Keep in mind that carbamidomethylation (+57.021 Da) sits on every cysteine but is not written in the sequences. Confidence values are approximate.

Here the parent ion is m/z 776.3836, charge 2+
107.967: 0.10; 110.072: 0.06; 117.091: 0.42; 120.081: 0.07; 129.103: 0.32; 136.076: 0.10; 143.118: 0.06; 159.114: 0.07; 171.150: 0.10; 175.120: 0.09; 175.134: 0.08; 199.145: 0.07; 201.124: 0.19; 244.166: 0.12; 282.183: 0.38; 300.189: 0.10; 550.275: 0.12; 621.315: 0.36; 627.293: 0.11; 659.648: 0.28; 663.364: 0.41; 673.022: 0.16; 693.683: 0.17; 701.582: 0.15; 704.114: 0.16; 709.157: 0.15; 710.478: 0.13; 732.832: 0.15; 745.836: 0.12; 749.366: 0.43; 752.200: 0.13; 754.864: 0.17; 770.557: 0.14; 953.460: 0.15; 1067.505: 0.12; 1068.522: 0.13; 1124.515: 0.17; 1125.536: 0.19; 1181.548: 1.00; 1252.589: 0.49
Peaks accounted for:
y1	175.120
y6	550.275
y7	621.315
y9	749.366
y11	953.460
y13	1067.505
y14	1124.515
y15	1181.548
y16	1252.589
b2	201.124
b3	300.189
b3-H2O	282.183
immonium F	120.081
Sequence: ISVAGGGGGFGAAGGFGGR
Estimated confidence: confident, 99%
Theoretical neutral mass: 1550.7590 Da; Mass error: -4.1 ppm; Matched intensity: 46%; Bond coverage: 10 of 18; Source protein: Keratin, type II cytoskeletal 2 epidermal (KRT2, P35908); Location: 74-92; Observed mass: 1550.753 Da

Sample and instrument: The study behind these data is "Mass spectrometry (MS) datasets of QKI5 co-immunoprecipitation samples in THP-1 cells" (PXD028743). Source organism: Homo sapiens. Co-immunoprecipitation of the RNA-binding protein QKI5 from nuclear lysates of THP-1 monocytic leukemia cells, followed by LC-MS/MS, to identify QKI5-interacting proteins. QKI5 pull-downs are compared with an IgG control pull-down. Experimental condition: strain: THP-1; material: nuclear lysate; treatment: IgG control immunoprecipitation. Digestion: trypsin. Fragmentation by HCD; spectra measured on Q Exactive.